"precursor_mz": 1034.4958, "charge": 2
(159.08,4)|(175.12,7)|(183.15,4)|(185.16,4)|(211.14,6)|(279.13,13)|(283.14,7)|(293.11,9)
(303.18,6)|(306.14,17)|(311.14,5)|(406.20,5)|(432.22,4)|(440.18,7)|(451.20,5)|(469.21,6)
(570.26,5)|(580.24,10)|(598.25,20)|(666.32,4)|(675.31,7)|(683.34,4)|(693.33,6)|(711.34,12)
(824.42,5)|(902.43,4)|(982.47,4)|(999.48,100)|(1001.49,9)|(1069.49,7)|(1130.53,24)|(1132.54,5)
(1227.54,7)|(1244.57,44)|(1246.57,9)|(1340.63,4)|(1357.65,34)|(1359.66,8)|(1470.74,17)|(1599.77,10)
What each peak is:
159.08 b2
175.12 y1
283.14 int. FY-CO
293.11 int. YE
303.18 y2
306.14 b3
311.14 int. FY
406.20 int. YEI
432.22 y3
440.18 int. FYE
451.20 b4-H2O
469.21 b4
570.26 a5
580.24 b5-H2O
598.25 b5
675.31 y5
683.34 a6
693.33 b6-H2O
711.34 b6
824.42 b7
902.43 y7
982.47 y8-NH3
999.48 y8
1130.53 y9
1227.54 y10-NH3
1244.57 y10
1340.63 y11-NH3
1357.65 y11
1470.74 y12
1599.77 y13
Suggested sequence: SAFYEILNMPNLNEEQR, very high, 99%
Mods: none
Monoisotopic mass: 2066.9731 Da
Share of listed intensity explained: 85%
Cleavages seen: 13 of 16
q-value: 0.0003
Specificity: one end was not made by the enzyme
Order not shown by the fragments: S1-A2, N11-L12, N13-E14

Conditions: The sample was obtained from Mus musculus. Sample conditions: material: brain. Proteins were digested with trypsin. Which instrument? Q Exactive.